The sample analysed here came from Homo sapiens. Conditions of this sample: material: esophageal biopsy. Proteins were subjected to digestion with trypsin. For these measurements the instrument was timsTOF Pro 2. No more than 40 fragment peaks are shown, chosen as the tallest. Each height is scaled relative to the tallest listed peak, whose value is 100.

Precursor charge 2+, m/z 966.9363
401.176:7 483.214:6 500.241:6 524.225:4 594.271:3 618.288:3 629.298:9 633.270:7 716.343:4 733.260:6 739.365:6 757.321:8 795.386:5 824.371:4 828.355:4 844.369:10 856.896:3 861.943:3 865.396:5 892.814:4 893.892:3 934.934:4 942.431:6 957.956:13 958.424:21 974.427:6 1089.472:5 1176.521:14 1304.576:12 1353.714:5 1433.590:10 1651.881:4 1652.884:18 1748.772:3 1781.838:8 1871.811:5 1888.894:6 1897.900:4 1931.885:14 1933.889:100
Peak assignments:
795.386: y7
942.431: y8 +M[+15.9949]
1089.472: y9 +F
1176.521: y10 +S
1304.576: y11 +Q
401.176: b4
500.241: b5 +V
844.369: b8 +EQS
865.396: y15-H2O++
483.214: b5-NH3
974.427: b9-NH3
934.934: p-CH4SO++
958.424: p-NH3++
Assignment: NATNVEQSFM[+15.9949]TM[+31.9898]AAEIK, very low